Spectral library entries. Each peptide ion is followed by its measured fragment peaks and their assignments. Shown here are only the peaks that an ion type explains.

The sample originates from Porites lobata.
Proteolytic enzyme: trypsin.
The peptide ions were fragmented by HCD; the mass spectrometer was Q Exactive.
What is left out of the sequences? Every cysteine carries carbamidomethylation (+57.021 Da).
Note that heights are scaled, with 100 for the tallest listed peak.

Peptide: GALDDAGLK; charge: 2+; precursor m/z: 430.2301
84.08 <5> [Imm-K-17]
86.10 <100> [Imm-L/I]
101.07 <42> [a2]
129.07 <25> [b2]
129.10 <8> [y1-18]
130.09 <6> [y1-17]
147.11 <9> [y1]
157.13 <6> [int(AL-28)]
171.11 <2> [int(GL)]
185.13 <2> [int(AL)]
201.12 <6> [int(LD-28)]
229.12 <4> [int(LD)]
242.15 <4> [b3]
244.09 <2> [int(DAG)]
260.20 <4> [y2]
317.22 <5> [y3]
359.12 <5> [int(DDAG)]
366.20 <4> [y7(2+)]
388.26 <10> [y4]
421.22 <2> [prec-18(2+)]
472.20 <3> [b5]
503.28 <9> [y5]
618.31 <24> [y6]
731.39 <8> [y7]
Probability: 0.99